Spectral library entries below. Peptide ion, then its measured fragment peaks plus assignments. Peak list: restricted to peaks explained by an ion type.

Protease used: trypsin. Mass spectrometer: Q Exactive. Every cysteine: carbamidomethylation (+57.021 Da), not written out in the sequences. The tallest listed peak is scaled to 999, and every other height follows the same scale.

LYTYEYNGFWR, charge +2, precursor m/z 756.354
136.0753 999 imm. Y
175.1185 382 y1
237.1225 183 YT-28 internal
249.1591 476 a2
265.1171 109 YT internal
277.1537 163 b2
360.1915 53 b3-18
565.2881 104 y4
679.3306 110 y5
842.3902 431 y6
971.4324 410 y7
1134.4927 388 y8
1235.5436 554 y9
Conf.: 99%